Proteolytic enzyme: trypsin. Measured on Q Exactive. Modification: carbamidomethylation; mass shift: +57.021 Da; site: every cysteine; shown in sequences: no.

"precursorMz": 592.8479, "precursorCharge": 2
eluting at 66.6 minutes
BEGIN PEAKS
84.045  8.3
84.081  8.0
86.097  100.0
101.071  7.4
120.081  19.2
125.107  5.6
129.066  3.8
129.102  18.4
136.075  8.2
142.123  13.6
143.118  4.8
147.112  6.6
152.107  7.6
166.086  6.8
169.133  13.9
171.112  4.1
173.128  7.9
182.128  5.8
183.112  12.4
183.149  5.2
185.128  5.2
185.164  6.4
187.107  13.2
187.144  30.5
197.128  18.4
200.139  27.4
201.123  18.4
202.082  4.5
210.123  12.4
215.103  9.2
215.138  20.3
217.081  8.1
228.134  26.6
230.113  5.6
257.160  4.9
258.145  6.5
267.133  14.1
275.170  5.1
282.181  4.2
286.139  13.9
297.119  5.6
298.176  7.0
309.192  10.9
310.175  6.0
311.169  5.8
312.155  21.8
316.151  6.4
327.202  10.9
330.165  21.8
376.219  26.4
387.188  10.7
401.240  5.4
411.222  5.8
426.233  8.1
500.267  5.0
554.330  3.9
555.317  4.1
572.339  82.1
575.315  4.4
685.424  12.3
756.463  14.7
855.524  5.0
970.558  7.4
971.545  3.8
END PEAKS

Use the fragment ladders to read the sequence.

Taking the precursor at m/z 592.8479 with its charge of 2+, we get a neutral mass of 1183.681 Da.

Series: y; read from: C-terminus; start: water plus a proton (19.018):
y1 147.112: +128.094 = K
y2 275.170: +128.058 = Q
y3 376.219: +101.049 = T
y5 572.339: +196.120 = tentatively P + V, order unknown
y6 685.424: +113.085 = L/I
y7 756.463: +71.039 = A
y8 855.524: +99.061 = V
y9 970.558: +115.034 = D
Going from the last y ion to the whole peptide (MH+): 214.13 = tentatively L/I + T, order unknown

b series, read from the N-terminus, beginning at a proton (1.007):
b2 215.138: +214.131 = tentatively L/I + T, order unknown
b3 330.165: +115.027 = D
b5 500.267: +170.102 = tentatively A + V, or G + L/I, order unknown

So far the sequence reads [gap 214.131]DVAL[gap 196.120]TQK, with masses in place of the unread parts. Read L as L or I.

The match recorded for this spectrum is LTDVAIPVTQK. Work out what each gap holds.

214.131: LT, 214.132 by calculation
196.120: PV, 196.121 by calculation
The peptide's calculated mass is 1183.681 Da.

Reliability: firm, 99%
Fragment matches: imm Q-NH3 (84.045) | imm K-NH3 (84.081) | imm L/I (86.097) | imm Q (101.071) | y1-H2O (129.102) | VA-CO internal (143.118) | y1 (147.112) | VA internal (171.112) | VT-CO internal (173.128) | VT-H2O internal (183.112) | AI internal (185.128) | DV-CO internal (187.107) | a2 (187.144) | b2-H2O (197.128) | VT internal (201.123) | DV internal (215.103) | b2 (215.138) | TD internal (217.081) | TQ internal (230.113) | y2-H2O (257.160) | y2-NH3 (258.145) | y2 (275.170) | AIP internal (282.181) | DVA internal (286.139) | PVT internal (298.176) | b3-H2O (312.155) | TDV internal (316.151) | b3 (330.165) | y3 (376.219) | TDVA internal (387.188) | b4-H2O (411.222) | PVTQ internal (426.233) | b5 (500.267) | y5-H2O (554.330) | y5-NH3 (555.317) | y5 (572.339) | y6 (685.424) | y7 (756.463) | y8 (855.524) | y9 (970.558)